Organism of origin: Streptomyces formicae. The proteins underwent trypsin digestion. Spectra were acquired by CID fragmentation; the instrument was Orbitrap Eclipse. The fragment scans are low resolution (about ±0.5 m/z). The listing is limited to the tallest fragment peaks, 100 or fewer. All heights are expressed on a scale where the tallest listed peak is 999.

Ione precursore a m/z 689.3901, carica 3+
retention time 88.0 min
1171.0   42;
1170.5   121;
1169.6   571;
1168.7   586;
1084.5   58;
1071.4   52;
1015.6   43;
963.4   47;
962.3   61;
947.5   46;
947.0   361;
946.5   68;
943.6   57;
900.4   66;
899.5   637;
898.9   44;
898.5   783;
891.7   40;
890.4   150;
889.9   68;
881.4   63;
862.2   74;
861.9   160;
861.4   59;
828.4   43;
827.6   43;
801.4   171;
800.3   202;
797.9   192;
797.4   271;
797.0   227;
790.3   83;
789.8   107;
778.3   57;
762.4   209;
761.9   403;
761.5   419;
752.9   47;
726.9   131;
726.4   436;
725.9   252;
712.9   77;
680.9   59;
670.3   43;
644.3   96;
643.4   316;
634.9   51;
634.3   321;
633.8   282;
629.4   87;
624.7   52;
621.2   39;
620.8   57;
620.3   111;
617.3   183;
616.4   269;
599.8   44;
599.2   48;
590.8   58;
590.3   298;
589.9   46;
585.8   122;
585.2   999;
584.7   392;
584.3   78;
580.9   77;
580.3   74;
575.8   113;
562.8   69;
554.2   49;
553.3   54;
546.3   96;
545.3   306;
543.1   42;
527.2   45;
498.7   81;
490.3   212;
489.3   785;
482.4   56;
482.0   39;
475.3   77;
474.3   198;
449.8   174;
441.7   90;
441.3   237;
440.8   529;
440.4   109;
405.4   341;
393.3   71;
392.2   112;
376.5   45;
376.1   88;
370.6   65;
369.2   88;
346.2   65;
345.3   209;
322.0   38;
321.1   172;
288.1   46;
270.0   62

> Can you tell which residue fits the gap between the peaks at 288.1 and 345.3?
The two peaks differ by 57.2; this matches glycine (G), residue mass 57.0.

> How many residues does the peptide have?
Residue count: 19.

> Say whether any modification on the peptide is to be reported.
Yes, the peptide is modified: a TMTpro tag on the N-terminus.

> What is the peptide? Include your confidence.
[TMTpro]-ALPGPSAPGDVLAAAEGLR
Chance of being right: 99%

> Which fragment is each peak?
585.2 is y12 2+; 489.3 is b2; 898.5 is b7; 1168.7 is y12; 726.4 is b13 2+; 761.5 is b14 2+; 947.0 is b18 2+; 634.3 is b11 2+; 643.4 is b4; 545.3 is y5; 616.4 is y6; 797.0 is b15 2+; 490.3 is b2 isotope; 345.3 is y3; 800.3 is y8; 474.3 is y4; 620.3 is y13 2+; 789.8 is y17 2+; 644.3 is b4 isotope; 546.3 is y5 isotope; 376.1 is b1; 475.3 is y4 isotope; 288.1 is y2; 827.6 is b6

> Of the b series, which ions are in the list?
b1, b2, b4, b6, b7, b11, b13, b14, b15 and b18.

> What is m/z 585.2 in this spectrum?
The peak at m/z 585.2 is y12 2+: the last 12 residues (PGDVLAAAEGLR), charge 2+.

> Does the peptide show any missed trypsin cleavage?
No.

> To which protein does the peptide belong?
Heme ABC transporter, ATPase component HmuV (KY5_2272, A0A291Q674), residues 16 to 34.